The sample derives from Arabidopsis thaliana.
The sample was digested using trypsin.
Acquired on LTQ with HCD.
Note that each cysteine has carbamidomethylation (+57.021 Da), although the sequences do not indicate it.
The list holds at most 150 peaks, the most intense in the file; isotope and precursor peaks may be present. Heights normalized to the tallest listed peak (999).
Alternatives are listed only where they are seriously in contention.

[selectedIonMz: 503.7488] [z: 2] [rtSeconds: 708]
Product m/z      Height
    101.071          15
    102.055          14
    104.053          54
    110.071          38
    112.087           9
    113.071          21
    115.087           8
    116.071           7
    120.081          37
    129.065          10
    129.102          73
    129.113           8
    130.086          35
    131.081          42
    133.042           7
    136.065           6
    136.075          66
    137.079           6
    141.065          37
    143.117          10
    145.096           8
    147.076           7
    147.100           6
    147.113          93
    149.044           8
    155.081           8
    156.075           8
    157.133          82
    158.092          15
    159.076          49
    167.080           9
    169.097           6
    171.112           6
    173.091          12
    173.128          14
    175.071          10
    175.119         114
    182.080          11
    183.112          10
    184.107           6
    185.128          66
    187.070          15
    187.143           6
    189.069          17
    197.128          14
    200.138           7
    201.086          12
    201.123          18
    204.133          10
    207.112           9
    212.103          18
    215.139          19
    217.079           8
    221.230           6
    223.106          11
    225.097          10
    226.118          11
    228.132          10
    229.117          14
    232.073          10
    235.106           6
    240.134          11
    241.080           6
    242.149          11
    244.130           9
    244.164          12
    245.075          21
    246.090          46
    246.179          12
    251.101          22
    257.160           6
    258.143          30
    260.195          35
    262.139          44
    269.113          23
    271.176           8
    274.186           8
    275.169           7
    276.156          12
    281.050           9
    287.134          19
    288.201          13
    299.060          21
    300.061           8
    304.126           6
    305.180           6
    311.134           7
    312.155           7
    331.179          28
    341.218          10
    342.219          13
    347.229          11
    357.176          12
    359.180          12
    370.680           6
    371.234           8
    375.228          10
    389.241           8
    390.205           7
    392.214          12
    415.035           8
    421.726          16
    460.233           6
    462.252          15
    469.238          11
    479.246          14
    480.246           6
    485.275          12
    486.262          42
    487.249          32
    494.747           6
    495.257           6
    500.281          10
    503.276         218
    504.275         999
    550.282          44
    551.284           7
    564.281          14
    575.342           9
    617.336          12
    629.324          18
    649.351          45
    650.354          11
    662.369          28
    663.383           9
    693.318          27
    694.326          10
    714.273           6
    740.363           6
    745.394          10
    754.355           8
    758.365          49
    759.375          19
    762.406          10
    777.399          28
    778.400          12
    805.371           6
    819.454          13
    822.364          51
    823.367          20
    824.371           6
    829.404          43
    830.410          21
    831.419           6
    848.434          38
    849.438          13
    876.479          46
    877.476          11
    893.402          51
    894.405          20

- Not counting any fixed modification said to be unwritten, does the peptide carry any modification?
  Yes, specifically oxidation on M6.

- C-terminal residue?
  That is arginine (R).

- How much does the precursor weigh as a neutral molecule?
  Subtract 1.00728 from the m/z and multiply the result by 2: 1005.483 Da.

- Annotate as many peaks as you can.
  175.119 (y1) | 288.201 (y2) | 564.281 (y4) | 693.318 (y5) | 822.364 (y6) | 893.402 (y7) | 185.128 (b2) | 158.092 (y1-NH3) | 271.176 (y2-NH3) | 500.281 (y4-CH4SO) | 629.324 (y5-CH4SO) | 758.365 (y6-CH4SO) | 829.404 (y7-CH4SO) | 157.133 (a2) | 102.055 (imm E) | 104.053 (imm M) | 112.087 (imm R-NH3) | 129.113 (imm R) | 694.326 (y5 13C) | 759.375 (y6-CH4SO 13C) | 823.367 (y6 13C) | 824.371 (y6 13C2) | 830.410 (y7-CH4SO 13C) | 831.419 (y7-CH4SO 13C2) | 894.405 (y7 13C)

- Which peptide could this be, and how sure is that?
  * IAEEEM[+15.9949]LR (prob. 95%)
Probably co-isolated: MGGLVASSGTK (2+), giving 147.113 (y1) | 189.069 (b2) | 246.090 (b3) | 305.180 (y3) | 392.214 (y4) | 479.246 (y5) | 550.282 (y6) | 649.351 (y7) | 819.454 (y9) | 876.479 (y10)